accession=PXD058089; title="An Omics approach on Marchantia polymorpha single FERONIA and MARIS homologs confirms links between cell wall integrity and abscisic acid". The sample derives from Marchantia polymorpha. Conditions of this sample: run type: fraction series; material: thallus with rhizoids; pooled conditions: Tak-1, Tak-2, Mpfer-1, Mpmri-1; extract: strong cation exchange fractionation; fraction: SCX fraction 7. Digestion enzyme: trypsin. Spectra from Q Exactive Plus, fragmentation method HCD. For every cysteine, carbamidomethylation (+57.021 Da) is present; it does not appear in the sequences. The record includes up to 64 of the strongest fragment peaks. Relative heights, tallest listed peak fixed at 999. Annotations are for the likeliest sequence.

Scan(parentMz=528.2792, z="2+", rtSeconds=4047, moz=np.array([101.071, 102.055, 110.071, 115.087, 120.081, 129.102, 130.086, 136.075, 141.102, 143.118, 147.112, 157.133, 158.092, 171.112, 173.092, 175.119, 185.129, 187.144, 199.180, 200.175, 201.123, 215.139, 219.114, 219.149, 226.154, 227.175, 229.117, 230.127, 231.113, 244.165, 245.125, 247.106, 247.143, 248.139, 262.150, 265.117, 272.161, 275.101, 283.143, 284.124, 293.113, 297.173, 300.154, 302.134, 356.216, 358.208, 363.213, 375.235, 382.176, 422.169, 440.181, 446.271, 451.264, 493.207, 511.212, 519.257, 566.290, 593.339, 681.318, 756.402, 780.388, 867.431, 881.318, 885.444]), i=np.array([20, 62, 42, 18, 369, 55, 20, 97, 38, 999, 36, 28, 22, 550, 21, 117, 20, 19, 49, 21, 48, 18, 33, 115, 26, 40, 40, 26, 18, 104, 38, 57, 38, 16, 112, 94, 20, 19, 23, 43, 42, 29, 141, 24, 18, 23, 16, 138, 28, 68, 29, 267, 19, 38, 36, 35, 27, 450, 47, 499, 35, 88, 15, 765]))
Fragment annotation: a(2) at 143.118, y(7) at 885.444, b(2) at 171.112, y(6) at 756.402, y(5) at 593.339, Imm-F at 120.081, y(4) at 446.271, b(3) at 300.154, y(3) at 375.235, y(1) at 175.119, y(2) at 262.150, Imm-Y at 136.075, internal-EY-CO at 265.117, y(7)-H2O at 867.431, internal-EYF-H2O at 422.169, Imm-E at 102.055, internal-LS at 201.123, b(6) at 681.318, internal-EY at 293.113, internal-VE at 229.117, y(2)-NH3 at 245.125, internal-FA at 219.114, y(5)²⁺ at 297.173, internal-EYF at 440.181, internal-AL-CO at 157.133, internal-YFA at 382.176, y(3)-NH3 at 358.208, y(1)-NH3 at 158.092, internal-AL at 185.129, a(3) at 272.161, internal-EY-H2O at 275.101
ID: AVEYFALSR
Conf.: 0.99
Calculated mass: 1054.5447 Da
Cleavages seen: 7 of 8
From protein: Clathrin adaptor alpha/beta/gamma-adaptin appendage Ig-like subdomain domain-containing protein (AXG93_4102s1020, A0A176VW45)
Protein positions: 654-662
Species: Marchantia polymorpha
Neutral mass: 1054.544 Da